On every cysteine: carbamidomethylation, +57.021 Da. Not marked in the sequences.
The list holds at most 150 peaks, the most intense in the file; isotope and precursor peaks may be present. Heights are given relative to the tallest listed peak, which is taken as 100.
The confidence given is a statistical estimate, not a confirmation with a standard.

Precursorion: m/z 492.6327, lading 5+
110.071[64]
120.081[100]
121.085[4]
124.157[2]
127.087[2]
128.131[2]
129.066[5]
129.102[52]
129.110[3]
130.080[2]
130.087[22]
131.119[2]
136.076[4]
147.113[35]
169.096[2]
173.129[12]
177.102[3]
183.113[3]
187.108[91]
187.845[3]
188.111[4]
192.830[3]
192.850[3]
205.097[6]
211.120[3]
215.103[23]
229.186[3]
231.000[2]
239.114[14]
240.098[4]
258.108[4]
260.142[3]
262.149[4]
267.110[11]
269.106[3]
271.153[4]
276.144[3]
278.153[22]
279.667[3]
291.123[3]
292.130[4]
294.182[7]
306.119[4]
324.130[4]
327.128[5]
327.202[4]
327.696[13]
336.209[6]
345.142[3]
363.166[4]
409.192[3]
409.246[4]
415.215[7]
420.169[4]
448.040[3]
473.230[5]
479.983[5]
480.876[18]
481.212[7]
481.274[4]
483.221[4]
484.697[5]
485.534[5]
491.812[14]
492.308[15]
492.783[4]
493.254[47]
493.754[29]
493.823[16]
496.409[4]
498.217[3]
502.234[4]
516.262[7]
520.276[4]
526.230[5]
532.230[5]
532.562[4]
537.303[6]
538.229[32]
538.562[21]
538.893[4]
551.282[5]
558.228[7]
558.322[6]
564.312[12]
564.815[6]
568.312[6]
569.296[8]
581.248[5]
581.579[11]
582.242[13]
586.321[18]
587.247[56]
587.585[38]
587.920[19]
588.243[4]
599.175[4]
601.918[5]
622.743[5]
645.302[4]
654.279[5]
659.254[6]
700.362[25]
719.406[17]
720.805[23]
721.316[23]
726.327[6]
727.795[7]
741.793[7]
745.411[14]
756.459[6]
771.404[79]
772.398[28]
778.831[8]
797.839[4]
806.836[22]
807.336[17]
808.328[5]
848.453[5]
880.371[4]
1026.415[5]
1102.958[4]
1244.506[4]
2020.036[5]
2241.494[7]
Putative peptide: LKEQSIFGDHRDEEEETHMK picked at isotope +1 - high, 90%
PTMs: none
Chemical formula: C103H160N30O38S
Calculated mass: 2457.1231 Da
Bonds covered: 9 of 19
From protein: Drebrin (DBN1, Q16643)
Protein positions: 251-270
Taxon: Homo sapiens
Peak assignments: 147.113 is y1 +K; 278.153 is y2 +M; 415.215 is y3 +H; 516.262 is y4 +T; 645.302 is y5 +E; 720.805 is y11 2+; 480.876 is y11 3+; 806.836 is y13 2+ +GD; 538.229 is y13 3+; 880.371 is y14 2+ +F; 587.247 is y14 3+; 586.321 is b5; 129.102 is y1-H2O; 130.087 is y1-NH3; 260.142 is y2-H2O; 797.839 is y13-H2O 2+; 481.274 is b4-H2O; 568.312 is b5-H2O; 569.296 is b5-NH3; 558.322 is a5; 327.128 is internal EQS-H2O; 345.142 is internal EQS; 409.192 is internal DHR; 110.071 is immonium H; 120.081 is immonium F; 121.085 is immonium F isotope; 481.212 is y11 3+ isotope; 538.562 is y13 3+ isotope; 538.893 is y13 3+ 2nd isotope; 587.585 is y14 3+ isotope; 587.920 is y14 3+ 2nd isotope; 807.336 is y13 2+ isotope

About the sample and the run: In terms of species, the sample is from Homo sapiens. Digested with trypsin. Ions fragmented via HCD.